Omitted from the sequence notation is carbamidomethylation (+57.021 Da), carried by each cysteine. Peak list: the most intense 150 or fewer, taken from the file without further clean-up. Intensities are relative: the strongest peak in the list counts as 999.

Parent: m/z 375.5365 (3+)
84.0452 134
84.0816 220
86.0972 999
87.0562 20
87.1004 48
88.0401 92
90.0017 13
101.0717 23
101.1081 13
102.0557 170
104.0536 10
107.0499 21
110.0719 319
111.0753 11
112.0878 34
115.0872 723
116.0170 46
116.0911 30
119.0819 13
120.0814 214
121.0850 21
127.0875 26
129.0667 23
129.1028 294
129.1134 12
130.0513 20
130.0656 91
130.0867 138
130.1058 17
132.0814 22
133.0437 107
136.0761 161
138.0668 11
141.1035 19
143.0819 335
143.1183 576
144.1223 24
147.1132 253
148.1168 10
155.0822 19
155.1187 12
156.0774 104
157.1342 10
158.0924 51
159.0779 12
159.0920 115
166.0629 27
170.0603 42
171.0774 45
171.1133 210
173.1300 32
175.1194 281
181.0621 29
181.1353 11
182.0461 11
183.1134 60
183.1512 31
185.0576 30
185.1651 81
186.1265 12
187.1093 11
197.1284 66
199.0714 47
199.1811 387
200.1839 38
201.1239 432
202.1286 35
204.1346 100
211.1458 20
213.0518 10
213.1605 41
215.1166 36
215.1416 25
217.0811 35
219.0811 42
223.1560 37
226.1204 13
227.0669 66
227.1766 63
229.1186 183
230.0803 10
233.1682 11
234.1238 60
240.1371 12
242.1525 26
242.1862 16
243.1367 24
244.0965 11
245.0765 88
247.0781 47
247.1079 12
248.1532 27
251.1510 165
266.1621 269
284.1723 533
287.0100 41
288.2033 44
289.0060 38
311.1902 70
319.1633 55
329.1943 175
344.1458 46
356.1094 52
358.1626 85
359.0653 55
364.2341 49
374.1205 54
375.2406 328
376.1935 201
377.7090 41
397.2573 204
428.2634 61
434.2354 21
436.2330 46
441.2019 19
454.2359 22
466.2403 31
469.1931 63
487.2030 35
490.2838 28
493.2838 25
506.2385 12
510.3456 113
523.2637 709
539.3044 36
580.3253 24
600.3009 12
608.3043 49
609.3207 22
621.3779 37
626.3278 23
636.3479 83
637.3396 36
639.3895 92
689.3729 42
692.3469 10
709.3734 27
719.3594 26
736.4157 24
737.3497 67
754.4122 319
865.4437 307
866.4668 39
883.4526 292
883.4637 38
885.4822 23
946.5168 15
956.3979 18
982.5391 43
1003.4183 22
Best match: AAVEDELLHK - 99%
Elemental formula: C49H81N13O17; Protein's organism: Sordaria macrospora; Measured neutral mass: 1123.588 Da; Residues the ladder does not order: none
Fragment assignments:
147.11 → y1+
284.17 → y2+
397.26 → y3+
510.35 → y4+
639.39 → y5+
754.41 → y6+
377.71 → y6++
883.45 → y7+
143.08 → b2+
242.15 → b3+
129.10 → y1-H2O+
130.09 → y1-NH3+
266.16 → y2-H2O+
621.38 → y5-H2O+
311.19 → y5-H2O++
865.44 → y7-H2O+
115.09 → a2+
344.15 → int(VED)
356.11 → int(EDE-H2O)
358.16 → int(DEL)
364.23 → int(LLH)
374.12 → int(EDE)
487.20 → int(EDEL)
84.05 → imm. E-H2O
84.08 → imm. K-NH3
86.10 → imm. L/I
88.04 → imm. D
101.11 → imm. K
102.06 → imm. E
110.07 → imm. H
87.10 → imm. L/I isotope
111.08 → imm. H isotope
116.09 → a2+ isotope
148.12 → y1+ isotope

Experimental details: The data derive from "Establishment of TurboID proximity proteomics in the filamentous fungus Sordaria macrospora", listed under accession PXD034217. Species of origin: Sordaria macrospora. Conditions of this sample: material: mycelium; medium: Sordaria Westergaard's medium with 50 nM biotin and 40 mg/L arginine; time: 4 days growth; treatment: biotin boost 10 µM, 30 min; extract: biotin affinity purification (Strep-Tactin). The enzyme used for digestion was trypsin. Analysis was carried out on Q Exactive HF. Where isotope peaks gave a fragment's charge, it was converted to its singly charged m/z.